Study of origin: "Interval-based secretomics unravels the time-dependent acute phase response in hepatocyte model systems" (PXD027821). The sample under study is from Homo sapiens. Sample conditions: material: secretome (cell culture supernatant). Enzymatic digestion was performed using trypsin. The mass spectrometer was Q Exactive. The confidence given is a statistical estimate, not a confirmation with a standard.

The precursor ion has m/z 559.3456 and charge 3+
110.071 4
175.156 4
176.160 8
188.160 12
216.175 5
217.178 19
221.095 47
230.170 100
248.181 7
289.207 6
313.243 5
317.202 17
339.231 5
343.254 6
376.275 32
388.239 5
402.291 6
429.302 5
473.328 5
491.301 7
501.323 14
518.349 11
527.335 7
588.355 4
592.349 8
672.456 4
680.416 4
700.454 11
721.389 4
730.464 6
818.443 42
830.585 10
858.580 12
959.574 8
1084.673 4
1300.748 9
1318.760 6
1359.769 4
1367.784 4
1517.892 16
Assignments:
376.275 y1
491.301 y2
592.349 y3
721.389 y4
818.443 y5
588.355 y6^2
680.416 y8^2
317.202 b1
501.323 b3
858.580 b4
1084.673 b6
1300.748 b8
289.207 a1
402.291 a2
473.328 a3
830.585 a4
230.170 intact tag
Proposed peptide: (tmt)-SLAK(tmt)PETDK(tmt) - high
Modified residues: a TMT 6/10/11-plex tag on the N-terminus, a TMT 6/10/11-plex tag on K4 and a TMT 6/10/11-plex tag on K9 | Molecular formula: C66[13C]12H133N14[15N]3O22 | Monoisotopic mass: 1675.0125 Da | Mass error: +1.5 ppm | Intensity explained: 58% | Backbone bonds with an ion: 7 of 8 | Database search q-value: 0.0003 | Neutral mass: 1675.015 Da